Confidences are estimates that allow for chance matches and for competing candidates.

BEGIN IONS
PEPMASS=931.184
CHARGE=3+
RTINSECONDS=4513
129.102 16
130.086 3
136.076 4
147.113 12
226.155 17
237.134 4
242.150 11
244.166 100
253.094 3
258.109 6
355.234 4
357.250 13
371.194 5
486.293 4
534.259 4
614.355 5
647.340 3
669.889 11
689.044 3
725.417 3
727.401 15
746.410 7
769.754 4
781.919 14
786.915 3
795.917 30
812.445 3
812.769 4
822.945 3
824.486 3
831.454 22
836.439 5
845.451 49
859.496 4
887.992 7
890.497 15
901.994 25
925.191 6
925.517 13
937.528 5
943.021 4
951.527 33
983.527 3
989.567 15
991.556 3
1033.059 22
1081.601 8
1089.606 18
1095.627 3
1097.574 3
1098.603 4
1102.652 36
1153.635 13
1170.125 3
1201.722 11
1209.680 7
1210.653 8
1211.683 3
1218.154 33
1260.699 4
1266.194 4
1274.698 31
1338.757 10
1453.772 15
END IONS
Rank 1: GALLVDRVEQKEDHVLVYIQELPK
Probability correct: 0.99
Calculated mass: 2790.5280 Da
Cleavages seen: 15 of 23
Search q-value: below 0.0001
Observed mass: 2790.530 Da
Stretches of unproven order: G1-L3, V5-Q10, K11-E12
Assigned peaks: 244.166 -> y2 | 845.451 -> b15++ | 1102.652 -> y9 | 951.527 -> b17++ | 1218.154 -> b21++ | 1274.698 -> b22++ | 795.917 -> b14++ | 901.994 -> b16++ | 1033.059 -> b18++ | 1089.606 -> b19++ | 226.155 -> y2-H2O | 129.102 -> y1-H2O | 1453.772 -> b13 | 727.401 -> y12++ | 890.497 -> y7 | 989.567 -> y8 | 357.250 -> y3 | 925.517 -> precursor-NH3+++ | 1153.635 -> b20++ | 147.113 -> y1 | 242.150 -> b3 | 669.889 -> y11++ | 1201.722 -> y10 | 1081.601 -> b10 | 1210.653 -> y20-NH3++ | 925.191 -> precursor-H2O+++ | 258.109 -> internal EQ | 836.439 -> b15-H2O++ | 614.355 -> y5 | 371.194 -> internal IQE | 486.293 -> y4 | 534.259 -> internal YIQE | 237.134 -> internal HV | 355.234 -> b4 | 136.076 -> Imm-Y | 1266.194 -> b22-NH3++ | 943.021 -> b17-NH3++ | 786.915 -> b14-H2O++ | 253.094 -> internal DH | 130.086 -> y1-NH3

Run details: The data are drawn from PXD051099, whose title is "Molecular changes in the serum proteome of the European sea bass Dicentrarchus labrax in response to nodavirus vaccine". The analysed material came from Dicentrarchus labrax. Sample details: material: blood serum. Peptides were generated by digestion with trypsin. The instrument in this experiment was Orbitrap Exploris 480.